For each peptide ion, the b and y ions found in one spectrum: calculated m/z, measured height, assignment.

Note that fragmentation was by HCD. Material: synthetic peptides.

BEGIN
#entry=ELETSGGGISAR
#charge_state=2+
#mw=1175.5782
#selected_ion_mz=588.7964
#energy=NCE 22
(175.119, 59) y1
(243.134, 341) b2
(246.156, 82) y2
(333.188, 424) y3
(352.688, 12) y8²⁺
(372.177, 235) b3
(403.212, 153) y9²⁺
(446.272, 71) y4
(467.733, 177) y10²⁺
(473.224, 106) b4
(503.294, 129) y5
(560.315, 247) y6
(617.337, 1000) y7
(674.299, 24) b7
(704.369, 824) y8
(805.416, 776) y9
(844.405, 35) b9
(934.459, 518) y10
END

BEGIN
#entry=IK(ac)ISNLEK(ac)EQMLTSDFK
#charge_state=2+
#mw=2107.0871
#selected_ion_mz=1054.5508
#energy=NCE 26
(284.197, 1000) b2
(294.181, 90) y2
(397.281, 430) b3
(484.313, 80) b4
(496.240, 190) y4
(597.288, 340) y5
(598.356, 70) b5
(710.372, 260) y6
(711.440, 190) b6
(841.412, 180) y7
(969.471, 250) y8
(1010.588, 50) b8
(1098.514, 250) y9
(1268.619, 320) y10
(1397.662, 420) y11
(1510.746, 180) y12
(1624.789, 200) y13
(1711.821, 460) y14
(1824.905, 190) y15
END

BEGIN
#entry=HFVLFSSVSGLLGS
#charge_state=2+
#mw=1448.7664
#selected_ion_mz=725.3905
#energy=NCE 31
(163.071, 120) y2
(276.155, 330) y3
(285.135, 250) b2
(384.203, 230) b3
(459.248, 180) b8²⁺
(497.287, 260) b4
(502.764, 120) b9²⁺
(531.274, 150) b10²⁺
(587.816, 90) b11²⁺
(644.355, 370) b5
(731.388, 190) b6
(818.420, 330) b7
(917.488, 250) b8
(1004.520, 160) b9
(1061.542, 1000) b10
(1174.625, 810) b11
END

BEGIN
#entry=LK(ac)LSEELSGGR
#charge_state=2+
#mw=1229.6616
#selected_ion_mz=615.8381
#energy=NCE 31
(175.119, 10) y1
(284.197, 600) b2
(289.162, 30) y3
(376.194, 80) y4
(397.281, 100) b3
(489.278, 80) y5
(559.296, 60) y10²⁺
(618.321, 100) y6
(747.363, 110) y7
(834.395, 630) y8
(947.479, 1000) y9
(1117.585, 40) y10
END

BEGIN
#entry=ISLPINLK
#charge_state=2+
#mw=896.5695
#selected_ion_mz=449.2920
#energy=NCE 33
(147.113, 200) y1
(201.123, 250) b2
(244.166, 20) y4²⁺
(260.197, 100) y2
(292.692, 170) y5²⁺
(349.234, 20) y6²⁺
(374.240, 370) y3
(487.324, 120) y4
(584.377, 1000) y5
(638.387, 30) b6
(697.461, 210) y6
(784.493, 330) y7
END

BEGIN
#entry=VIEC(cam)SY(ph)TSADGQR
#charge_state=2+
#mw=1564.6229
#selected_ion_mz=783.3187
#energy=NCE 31
(175.119, 170) y1
(213.160, 690) b2
(303.178, 30) y2
(342.202, 210) b3
(360.199, 850) y3
(475.226, 430) y4
(502.233, 40) b4
(532.706, 130) y9²⁺
(546.263, 300) y5
(612.721, 480) y10²⁺
(633.295, 560) y6
(677.242, 220) y11²⁺
(734.343, 1000) y7
(977.372, 540) y8
(1064.404, 860) y9
(1206.438, 100) b10
(1224.435, 560) y10
(1263.460, 110) b11
(1353.478, 380) y11
END

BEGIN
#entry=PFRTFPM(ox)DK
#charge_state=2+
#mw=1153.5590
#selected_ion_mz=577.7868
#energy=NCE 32
(147.113, 720) y1
(245.128, 60) b2
(262.140, 680) y2
(325.176, 100) b5²⁺
(373.703, 320) b6²⁺
(401.230, 280) b3
(409.175, 120) y3
(447.221, 120) b7²⁺
(455.726, 20) y7²⁺
(502.277, 170) b4
(504.734, 180) b8²⁺
(506.228, 480) y4
(529.260, 90) y8²⁺
(649.346, 1000) b5
(653.296, 50) y5
(746.398, 80) b6
(754.344, 100) y6
(893.434, 240) b7
(910.445, 80) y7
(1008.461, 240) b8
(1057.514, 90) y8
END

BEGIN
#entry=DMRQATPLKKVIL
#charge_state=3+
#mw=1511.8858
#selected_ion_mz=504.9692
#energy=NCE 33
(132.102, 1000) y1
(245.186, 226) y2
(247.075, 48) b2
(266.121, 177) b4²⁺
(301.639, 242) b5²⁺
(352.163, 452) b6²⁺
(357.268, 48) y6²⁺
(400.690, 97) b7²⁺
(403.176, 129) b3
(405.794, 758) y7²⁺
(456.318, 32) y8²⁺
(472.349, 161) y4
(531.234, 306) b4
(585.327, 306) b10²⁺
(600.444, 306) y5
(602.271, 887) b5
(633.916, 145) y11²⁺
(634.861, 532) b11²⁺
(691.403, 419) b12²⁺
(703.319, 774) b6
(713.528, 113) y6
(810.581, 355) y7
(913.456, 129) b8
(1041.551, 65) b9
END

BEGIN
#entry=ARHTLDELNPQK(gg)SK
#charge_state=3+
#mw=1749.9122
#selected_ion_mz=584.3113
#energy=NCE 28
(147.113, 70) y1
(233.630, 30) b4²⁺
(234.145, 100) y2
(347.685, 230) b6²⁺
(351.201, 550) y5²⁺
(408.222, 90) y6²⁺
(412.206, 540) b7²⁺
(466.252, 40) b4
(468.749, 270) b8²⁺
(476.283, 110) y3
(525.770, 440) b9²⁺
(579.336, 90) b5
(604.341, 70) y4
(694.363, 140) b6
(701.394, 1000) y5
(762.394, 160) y12²⁺
(815.437, 260) y6
(823.406, 440) b7
(928.521, 50) y7
(936.490, 200) b8
(1050.533, 230) b9
(1172.591, 20) y9
END

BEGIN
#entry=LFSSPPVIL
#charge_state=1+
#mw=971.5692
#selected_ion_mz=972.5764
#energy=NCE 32
(245.186, 20) y2
(261.160, 30) b2
(441.307, 70) y4
(532.277, 10) b5
(538.360, 1000) y5
(625.392, 20) y6
(728.398, 50) b7
(841.482, 30) b8
END